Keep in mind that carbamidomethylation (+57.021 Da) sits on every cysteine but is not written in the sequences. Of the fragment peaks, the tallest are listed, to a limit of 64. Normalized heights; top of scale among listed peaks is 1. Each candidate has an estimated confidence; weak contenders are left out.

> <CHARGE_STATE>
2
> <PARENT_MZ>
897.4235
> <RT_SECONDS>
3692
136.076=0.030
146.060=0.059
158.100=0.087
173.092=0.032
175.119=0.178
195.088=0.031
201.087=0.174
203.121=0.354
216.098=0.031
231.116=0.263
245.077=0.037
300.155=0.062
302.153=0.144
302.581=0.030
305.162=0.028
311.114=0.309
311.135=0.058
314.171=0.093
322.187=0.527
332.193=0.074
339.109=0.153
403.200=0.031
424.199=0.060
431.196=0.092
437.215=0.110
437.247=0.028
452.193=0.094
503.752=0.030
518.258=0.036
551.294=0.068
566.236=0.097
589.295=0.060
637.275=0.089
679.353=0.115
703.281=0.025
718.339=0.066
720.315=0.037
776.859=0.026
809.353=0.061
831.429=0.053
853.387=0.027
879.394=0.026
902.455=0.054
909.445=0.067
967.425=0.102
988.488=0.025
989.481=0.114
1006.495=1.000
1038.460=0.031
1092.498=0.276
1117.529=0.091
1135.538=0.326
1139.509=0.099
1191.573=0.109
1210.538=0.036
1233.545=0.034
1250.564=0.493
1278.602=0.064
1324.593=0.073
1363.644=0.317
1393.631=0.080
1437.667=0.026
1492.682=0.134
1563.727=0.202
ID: MVAELDEPTEQNYVR
Confidence in the match: high, 99%
Modified residues: none
Formula: C76H120N20O28S
Calculated monoisotopic mass: 1792.8302 Da
Precursor mass error: +1.3 ppm
Intensity explained: 57%
Bonds covered: 11 of 14
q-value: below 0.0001
From protein: magnesium chelatase (KK1_006284, A0A151U2V5)
Position in protein: 914-928
Measured neutral mass: 1792.832 Da
Residues the ladder does not order: M1-V2, T9-E10, Y13-V14
Assignments: 136.076 = imm Y, 173.092 = internal-AE-CO, 175.119 = y1+, 201.087 = internal-AE, 203.121 = a2+, 231.116 = b2+, 245.077 = internal-DE, 300.155 = internal-VAE, 302.153 = b3+, 314.171 = internal-AEL, 403.200 = a4+, 431.196 = b4+, 437.247 = y3+, 503.752 = y8++, 551.294 = y4+, 679.353 = y5+, 909.445 = y7+, 988.488 = y8-H2O+, 1006.495 = y8+, 1117.529 = y9-H2O+, 1135.538 = y9+, 1233.545 = y10-NH3+, 1250.564 = y10+, 1363.644 = y11+, 1492.682 = y12+, 1563.727 = y13+

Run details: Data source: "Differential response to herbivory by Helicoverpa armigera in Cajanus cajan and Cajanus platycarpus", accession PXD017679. In terms of species, the sample is from Cajanus cajan. Leaf proteomes of pod borer susceptible Cajanus cajan and resistant wild relative Cajanus platycarpus are compared after Helicoverpa armigera herbivory. The design likely includes control and herbivore-fed leaves at time points such as 96 h. The peptides come from proteins digested with trypsin. Recorded on Q Exactive HF.